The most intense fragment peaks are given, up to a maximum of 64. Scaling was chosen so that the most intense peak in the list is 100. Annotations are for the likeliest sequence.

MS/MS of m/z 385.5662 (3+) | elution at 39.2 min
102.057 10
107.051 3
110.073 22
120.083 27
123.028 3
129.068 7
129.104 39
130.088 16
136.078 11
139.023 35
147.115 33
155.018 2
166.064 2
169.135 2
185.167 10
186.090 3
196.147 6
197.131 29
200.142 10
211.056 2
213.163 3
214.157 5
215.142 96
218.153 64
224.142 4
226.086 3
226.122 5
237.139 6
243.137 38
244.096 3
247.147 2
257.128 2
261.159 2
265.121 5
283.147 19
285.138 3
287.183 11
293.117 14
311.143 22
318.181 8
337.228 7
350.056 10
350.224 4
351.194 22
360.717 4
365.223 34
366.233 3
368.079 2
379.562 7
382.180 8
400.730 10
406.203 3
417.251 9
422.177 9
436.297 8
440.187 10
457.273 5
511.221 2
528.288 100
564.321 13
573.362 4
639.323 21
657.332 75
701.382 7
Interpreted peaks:
y1: 147.115
y2: 261.159
y3: 318.181
y4: 417.251
y5: 564.321
y6: 701.382
y6(2+): 351.194
y7(2+): 400.730
y8(2+): 457.273
y1-18: 129.104
y1-17: 130.088
b2-18: 224.142
b3-18: 337.228
b4-18: 436.297
b5-18: 573.362
b5-18(2+): 287.183
b6-18(2+): 360.717
a2: 214.157
parent-18(3+): 379.562
int IVH: 350.224
imm. H: 110.073
imm. F: 120.083
Best hit: QIIVHFVGNK 99%
Mods: none
Chemical formula: C54H87N15O13
Calculated monoisotopic mass: 1153.6608 Da
Measured neutral mass: 1153.677 Da
Order taken from the database: Q1-I2

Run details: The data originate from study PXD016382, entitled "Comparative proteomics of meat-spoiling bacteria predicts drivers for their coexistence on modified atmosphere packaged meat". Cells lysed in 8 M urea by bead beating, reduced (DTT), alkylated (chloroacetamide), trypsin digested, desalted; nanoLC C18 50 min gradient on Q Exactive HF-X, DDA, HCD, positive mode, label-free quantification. The protease here was trypsin. For these measurements the instrument was Q Exactive HF-X and fragmentation was done by HCD.